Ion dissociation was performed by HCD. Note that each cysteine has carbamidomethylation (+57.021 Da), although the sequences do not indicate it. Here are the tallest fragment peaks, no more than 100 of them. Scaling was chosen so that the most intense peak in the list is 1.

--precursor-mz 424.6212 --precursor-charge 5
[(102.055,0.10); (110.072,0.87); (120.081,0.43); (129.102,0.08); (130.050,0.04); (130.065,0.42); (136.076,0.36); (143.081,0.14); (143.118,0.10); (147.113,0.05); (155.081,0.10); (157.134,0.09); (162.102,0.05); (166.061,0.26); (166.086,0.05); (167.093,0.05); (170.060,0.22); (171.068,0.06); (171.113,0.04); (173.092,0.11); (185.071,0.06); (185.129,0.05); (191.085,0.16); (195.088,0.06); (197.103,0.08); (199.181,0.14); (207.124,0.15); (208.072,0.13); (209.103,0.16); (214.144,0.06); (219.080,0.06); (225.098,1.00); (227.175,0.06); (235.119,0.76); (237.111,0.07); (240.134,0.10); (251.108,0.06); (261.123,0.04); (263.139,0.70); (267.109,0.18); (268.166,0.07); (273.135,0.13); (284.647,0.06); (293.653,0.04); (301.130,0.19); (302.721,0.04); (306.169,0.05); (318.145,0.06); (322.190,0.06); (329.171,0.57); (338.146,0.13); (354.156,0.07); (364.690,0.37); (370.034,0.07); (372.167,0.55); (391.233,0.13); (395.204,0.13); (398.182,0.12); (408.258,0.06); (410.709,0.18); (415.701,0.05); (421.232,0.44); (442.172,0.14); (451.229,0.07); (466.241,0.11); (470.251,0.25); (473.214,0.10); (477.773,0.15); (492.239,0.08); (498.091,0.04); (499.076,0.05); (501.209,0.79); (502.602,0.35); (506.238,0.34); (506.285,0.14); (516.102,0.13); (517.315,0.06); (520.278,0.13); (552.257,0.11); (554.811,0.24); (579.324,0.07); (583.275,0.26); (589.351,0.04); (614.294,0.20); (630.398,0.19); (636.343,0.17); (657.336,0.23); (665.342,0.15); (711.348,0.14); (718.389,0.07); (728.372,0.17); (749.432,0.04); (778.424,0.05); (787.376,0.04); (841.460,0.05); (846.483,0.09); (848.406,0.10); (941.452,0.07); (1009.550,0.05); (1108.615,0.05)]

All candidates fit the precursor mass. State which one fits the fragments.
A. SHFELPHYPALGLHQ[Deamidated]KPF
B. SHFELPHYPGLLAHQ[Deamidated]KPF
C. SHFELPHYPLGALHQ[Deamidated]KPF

B = SHFELPHYPGLLAHQ[Deamidated]KPF.

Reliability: secure, 99%
Peak labels: {"102.055": "immonium E", "110.072": "immonium H", "120.081": "immonium F", "136.076": "immonium Y", "143.118": "int. GL-CO", "155.081": "int. PG", "157.134": "int. LA-CO", "166.086": "y1", "171.113": "int. GL", "185.129": "int. LA", "197.103": "a2", "199.181": "int. LL-CO", "207.124": "int. PH-CO", "209.103": "int. AH", "225.098": "b2", "227.175": "int. LL", "235.119": "int. PH", "251.108": "b4^2", "261.123": "int. YP", "263.139": "y2", "267.109": "int. HQ[Deamidated]", "268.166": "int. PGL", "273.135": "int. HY-CO", "301.130": "int. HY", "318.145": "int. YPG", "322.190": "int. LAH", "329.171": "y5^2", "338.146": "int. AHQ[Deamidated]", "354.156": "b3-H2O", "364.690": "y6^2", "372.167": "b3", "391.233": "y3", "395.204": "int. HQ[Deamidated]K", "398.182": "int. PHY", "415.701": "b7-H2O^2", "421.232": "y7^2", "451.229": "int. LAHQ[Deamidated]", "466.241": "int. AHQ[Deamidated]K", "470.251": "y12^3", "473.214": "a4", "477.773": "y8^2", "501.209": "b4", "502.602": "y13^3", "506.238": "b8^2", "506.285": "y9^2", "520.278": "y4", "552.257": "int. PHYPG", "554.811": "y10^2", "583.275": "b10^2", "614.294": "b5", "636.343": "y11^2", "657.336": "y5", "665.342": "int. PHYPGL", "711.348": "b6", "728.372": "y6", "841.460": "y7", "848.406": "b7", "1108.615": "y10"}